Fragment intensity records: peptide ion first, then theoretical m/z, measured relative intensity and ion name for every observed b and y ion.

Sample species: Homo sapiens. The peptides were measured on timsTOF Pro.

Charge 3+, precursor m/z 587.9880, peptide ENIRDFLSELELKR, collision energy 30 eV
    244.093 = 15% "b2"
    303.214 = 4% "y2"
    329.716 = 19% "y5^2"
    416.298 = 26% "y3"
    437.753 = 48% "y7^2"
    494.295 = 18% "y8^2"
    513.278 = 11% "b4"
    545.341 = 100% "y4"
    567.830 = 37% "y9^2"
    625.343 = 23% "y10^2"
    628.305 = 24% "b5"
    658.425 = 20% "y5"
    673.833 = 24% "b11^2"
    703.394 = 24% "y11^2"
    759.936 = 19% "y12^2"
    775.373 = 34% "b6"
    787.467 = 12% "y6"
    874.499 = 20% "y7"
    888.457 = 16% "b7"
    987.583 = 23% "y8"
    1104.532 = 28% "b9"
    1217.616 = 4% "b10"
    1249.679 = 10% "y10"

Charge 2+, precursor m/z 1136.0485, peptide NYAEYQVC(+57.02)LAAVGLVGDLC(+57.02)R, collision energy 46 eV
    278.114 = 35% "b2"
    335.150 = 55% "y2"
    349.151 = 34% "b3"
    448.234 = 26% "y3"
    478.193 = 70% "b4"
    620.282 = 59% "y5"
    641.257 = 51% "b5"
    719.350 = 29% "y6"
    769.315 = 45% "b6"
    832.435 = 43% "y7"
    868.384 = 48% "b7"
    889.456 = 100% "y8"
    988.524 = 59% "y9"
    1028.414 = 11% "b8"
    1059.562 = 52% "y10"
    1130.599 = 49% "y11"
    1141.498 = 13% "b9"
    1212.535 = 62% "b10"
    1382.641 = 73% "b12"
    1403.713 = 12% "y13"
    1502.782 = 25% "y14"
    1630.840 = 38% "y15"

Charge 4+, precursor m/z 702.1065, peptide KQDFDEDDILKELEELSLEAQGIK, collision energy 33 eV
    317.218 = 56% "y3"
    379.724 = 49% "y7^2"
    423.240 = 32% "y8^2"
    445.277 = 37% "y4"
    479.782 = 38% "y9^2"
    497.193 = 52% "b8^2"
    516.314 = 63% "y5"
    544.303 = 42% "y10^2"
    634.283 = 38% "b5"
    645.357 = 100% "y6"
    665.367 = 12% "y12^2"
    674.325 = 23% "b11^2"
    738.846 = 45% "b12^2"
    758.441 = 11% "y7"
    763.326 = 79% "b6"
    795.388 = 44% "b13^2"
    845.473 = 69% "y8"
    850.477 = 29% "y15^2"
    859.910 = 49% "b14^2"
    878.353 = 9% "b7"
    924.431 = 50% "b15^2"
    958.557 = 10% "y9"
    980.973 = 79% "b16^2"
    993.380 = 56% "b8"
    1024.489 = 41% "b17^2"
    1087.599 = 24% "y10"
    1106.464 = 32% "b9"
    1145.552 = 43% "b19^2"
    1219.548 = 76% "b10"
    1245.100 = 91% "b21^2"

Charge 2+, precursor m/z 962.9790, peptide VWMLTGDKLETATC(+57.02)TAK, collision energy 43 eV
    286.155 = 52% "b2"
    319.198 = 100% "y3"
    417.195 = 62% "b3"
    479.228 = 56% "y4"
    530.280 = 81% "b4"
    580.276 = 64% "y5"
    631.327 = 56% "b5"
    651.313 = 29% "y6"
    688.349 = 73% "b6"
    752.361 = 38% "y7"
    881.403 = 54% "y8"
    931.471 = 55% "b8"
    994.487 = 12% "y9"
    1044.555 = 46% "b9"
    1173.597 = 12% "b10"
    1395.678 = 12% "y13"

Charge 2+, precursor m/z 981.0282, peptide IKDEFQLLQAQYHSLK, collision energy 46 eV
    347.229 = 32% "y3"
    484.288 = 15% "y4"
    486.256 = 69% "b4"
    761.383 = 49% "b6"
    775.410 = 53% "y6"
    846.447 = 34% "y7"
    874.467 = 100% "b7"
    974.505 = 49% "y8"
    987.551 = 31% "b8"
    1087.589 = 30% "y9"
    1115.609 = 69% "b9"
    1200.674 = 14% "y10"

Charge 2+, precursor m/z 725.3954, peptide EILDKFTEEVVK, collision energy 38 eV
    243.134 = 54% "b2"
    246.181 = 78% "y2"
    345.250 = 63% "y3"
    356.218 = 35% "b3"
    471.245 = 60% "b4"
    474.292 = 100% "y4"
    599.340 = 30% "b5"
    603.335 = 42% "y5"
    704.383 = 75% "y6"
    746.408 = 53% "b6"
    851.451 = 91% "y7"
    976.499 = 15% "b8"
    979.546 = 33% "y8"
    1094.573 = 58% "y9"
    1105.541 = 34% "b9"
    1204.610 = 23% "b10"
    1207.657 = 39% "y10"
    1303.678 = 14% "b11"

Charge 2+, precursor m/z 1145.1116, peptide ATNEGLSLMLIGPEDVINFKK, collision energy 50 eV
    275.208 = 33% "y2"
    287.135 = 44% "b3"
    416.178 = 58% "b4"
    422.276 = 70% "y3"
    473.199 = 100% "b5"
    536.319 = 57% "y4"
    586.283 = 91% "b6"
    649.403 = 72% "y5"
    673.315 = 48% "b7"
    748.472 = 12% "y6"
    786.399 = 43% "b8"
    863.499 = 26% "y7"
    917.440 = 79% "b9"
    1030.524 = 64% "b10"
    1089.594 = 53% "y9"
    1143.608 = 52% "b11"
    1146.615 = 83% "y10"
    1200.629 = 24% "b12"
    1259.699 = 47% "y11"
    1372.783 = 43% "y12"
    1503.824 = 30% "y13"

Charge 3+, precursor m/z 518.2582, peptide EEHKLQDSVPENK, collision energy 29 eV
    244.129 = 100% "y4^2"
    319.169 = 40% "b5^2"
    383.198 = 69% "b6^2"
    440.712 = 74% "b7^2"
    484.228 = 56% "b8^2"
    487.251 = 65% "y4"
    515.264 = 38% "y9^2"
    524.246 = 56% "b4"
    582.288 = 74% "b10^2"
    637.330 = 12% "b5"
    673.352 = 95% "y6"
    703.831 = 79% "b12^2"
    712.362 = 83% "y12^2"
    765.389 = 37% "b6"
    788.378 = 97% "y7"
    880.416 = 59% "b7"